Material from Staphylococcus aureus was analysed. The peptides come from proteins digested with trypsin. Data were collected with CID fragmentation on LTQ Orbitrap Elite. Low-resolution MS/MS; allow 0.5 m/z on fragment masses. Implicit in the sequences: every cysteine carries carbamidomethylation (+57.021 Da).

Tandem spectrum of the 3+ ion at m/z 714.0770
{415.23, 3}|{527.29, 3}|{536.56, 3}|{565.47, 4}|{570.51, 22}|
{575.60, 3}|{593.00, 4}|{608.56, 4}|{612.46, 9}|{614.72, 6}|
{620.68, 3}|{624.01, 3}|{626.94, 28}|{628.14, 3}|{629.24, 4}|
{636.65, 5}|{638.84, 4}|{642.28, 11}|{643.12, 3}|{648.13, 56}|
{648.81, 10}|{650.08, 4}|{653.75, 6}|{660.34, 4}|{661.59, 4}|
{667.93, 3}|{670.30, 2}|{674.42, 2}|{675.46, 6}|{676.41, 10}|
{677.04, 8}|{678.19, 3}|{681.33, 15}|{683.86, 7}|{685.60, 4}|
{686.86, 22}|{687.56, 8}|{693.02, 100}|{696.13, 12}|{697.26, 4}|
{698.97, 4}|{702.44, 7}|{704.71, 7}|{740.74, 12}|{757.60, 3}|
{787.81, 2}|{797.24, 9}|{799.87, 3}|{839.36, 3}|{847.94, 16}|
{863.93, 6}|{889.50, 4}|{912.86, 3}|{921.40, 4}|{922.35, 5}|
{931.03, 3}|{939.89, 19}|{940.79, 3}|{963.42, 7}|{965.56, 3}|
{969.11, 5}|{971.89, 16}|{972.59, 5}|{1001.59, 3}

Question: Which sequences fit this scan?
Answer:
1. VVTM[+15.9949]TIKPDKIRDVIGPGGK, 0.99

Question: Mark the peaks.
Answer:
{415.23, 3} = y5|{527.29, 3} = unknown|{536.56, 3} = unknown|{565.47, 4} = unknown|{570.51, 22} = y11++|
{575.60, 3} = unknown|{593.00, 4} = unknown|{608.56, 4} = unknown|{612.46, 9} = unknown|{614.72, 6} = unknown|
{620.68, 3} = unknown|{624.01, 3} = unknown|{626.94, 28} = unknown|{628.14, 3} = unknown|{629.24, 4} = unknown|
{636.65, 5} = unknown|{638.84, 4} = unknown|{642.28, 11} = unknown|{643.12, 3} = unknown|{648.13, 56} = y18+++|
{648.81, 10} = unknown|{650.08, 4} = unknown|{653.75, 6} = unknown|{660.34, 4} = unknown|{661.59, 4} = unknown|
{667.93, 3} = unknown|{670.30, 2} = unknown|{674.42, 2} = unknown|{675.46, 6} = unknown|{676.41, 10} = y13++|
{677.04, 8} = unknown|{678.19, 3} = unknown|{681.33, 15} = y19+++|{683.86, 7} = unknown|{685.60, 4} = unknown|
{686.86, 22} = unknown|{687.56, 8} = unknown|{693.02, 100} = unknown|{696.13, 12} = unknown|{697.26, 4} = unknown|
{698.97, 4} = unknown|{702.44, 7} = unknown|{704.71, 7} = unknown|{740.74, 12} = y14++|{757.60, 3} = unknown|
{787.81, 2} = unknown|{797.24, 9} = y15++|{799.87, 3} = unknown|{839.36, 3} = unknown|{847.94, 16} = y16++|
{863.93, 6} = unknown|{889.50, 4} = unknown|{912.86, 3} = unknown|{921.40, 4} = unknown|{922.35, 5} = unknown|
{931.03, 3} = unknown|{939.89, 19} = unknown|{940.79, 3} = unknown|{963.42, 7} = unknown|{965.56, 3} = unknown|
{969.11, 5} = unknown|{971.89, 16} = y18++|{972.59, 5} = unknown|{1001.59, 3} = b9

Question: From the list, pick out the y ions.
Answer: y5, y11, y13, y14, y15, y16, y18 and y19.

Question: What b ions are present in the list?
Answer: b9.

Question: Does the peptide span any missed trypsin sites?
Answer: The chain stayed uncut after K10 and R12, which makes 2.